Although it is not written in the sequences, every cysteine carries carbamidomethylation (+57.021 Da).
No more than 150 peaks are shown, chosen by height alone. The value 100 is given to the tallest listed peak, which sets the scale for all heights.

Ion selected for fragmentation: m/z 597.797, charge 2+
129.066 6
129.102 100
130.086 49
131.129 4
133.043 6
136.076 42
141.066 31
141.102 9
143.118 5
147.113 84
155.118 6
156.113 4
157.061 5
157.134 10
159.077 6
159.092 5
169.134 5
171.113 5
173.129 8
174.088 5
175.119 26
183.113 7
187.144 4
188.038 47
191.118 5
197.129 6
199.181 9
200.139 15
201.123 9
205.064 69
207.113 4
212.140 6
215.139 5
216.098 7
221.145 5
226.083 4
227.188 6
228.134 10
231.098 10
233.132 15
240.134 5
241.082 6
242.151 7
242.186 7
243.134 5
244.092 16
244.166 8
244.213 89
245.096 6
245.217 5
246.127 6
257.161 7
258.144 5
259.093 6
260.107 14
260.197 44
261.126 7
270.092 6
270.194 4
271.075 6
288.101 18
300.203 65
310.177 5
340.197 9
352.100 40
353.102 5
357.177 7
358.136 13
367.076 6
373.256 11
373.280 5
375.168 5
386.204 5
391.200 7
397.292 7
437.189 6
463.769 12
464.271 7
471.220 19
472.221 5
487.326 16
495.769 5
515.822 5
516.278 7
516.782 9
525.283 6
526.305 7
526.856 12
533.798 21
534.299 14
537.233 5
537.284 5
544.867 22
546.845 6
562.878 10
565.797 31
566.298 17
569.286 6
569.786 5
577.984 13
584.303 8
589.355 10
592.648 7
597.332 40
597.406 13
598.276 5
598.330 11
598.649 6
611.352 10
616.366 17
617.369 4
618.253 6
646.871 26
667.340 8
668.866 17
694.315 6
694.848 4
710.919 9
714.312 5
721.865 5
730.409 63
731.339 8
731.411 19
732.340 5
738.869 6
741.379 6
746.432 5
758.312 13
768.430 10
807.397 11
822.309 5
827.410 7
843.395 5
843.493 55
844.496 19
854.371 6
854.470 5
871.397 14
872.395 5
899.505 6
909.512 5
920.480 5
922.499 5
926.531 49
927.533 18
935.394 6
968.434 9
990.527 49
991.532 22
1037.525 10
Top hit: GM(+15.99)M(+15.99)LNENIIK, 99%
Elemental formula: C49H87N13O17S2 | Calculated monoisotopic mass: 1193.5784 Da | Bonds covered: 9 of 9 | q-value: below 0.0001 | Organism: Entamoeba histolytica | Neutral mass: 1193.579 Da | Residues the ladder does not order: none
What each peak is: y1-H2O = 129.102, y1-NH3 = 130.086, b2-CH4SO = 141.066, y1 = 147.113, b2 = 205.064, y2-H2O = 242.186, y2 = 260.197, b3-CH4SO = 288.101, b3 = 352.100, b3 M+1 = 353.102, internal-LNE = 357.177, internal-NEN = 358.136, y3 = 373.280, internal-M(+15.99)LN = 375.168, y8-CH4SO++ = 463.769, y8-CH4SO++ M+1 = 464.271, internal-LNEN = 471.220, internal-LNEN M+1 = 472.221, y4 = 487.326, y8++ = 495.769, y9-CH4SO++ = 537.284, prec-CH4SO++ = 565.797, prec-CH4SO++ M+1 = 566.298, y9++ = 569.286, y9++ M+1 = 569.786, y5 = 616.366, y5 M+1 = 617.369, y6 = 730.409, y6 M+1 = 731.411, b7-CH4SO = 758.312, b7 = 822.309, y7 = 843.493, y7 M+1 = 844.496, b8-CH4SO = 871.397, b8-CH4SO M+1 = 872.395, y8-CH4SO = 926.531, y8-CH4SO M+1 = 927.533, b8 = 935.394, y8 = 990.527, y8 M+1 = 991.532

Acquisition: Sample organism: Entamoeba histolytica HM-1:IMSS. Sample conditions: strain: HM-1:IMSS; material: trophozoites; genotype: HA-EhRacM overexpression; treatment: DSP crosslinking; medium: BIS medium; extract: anti-HA co-immunoprecipitation eluate. Protease used: trypsin. Instrument used: Orbitrap Fusion Lumos.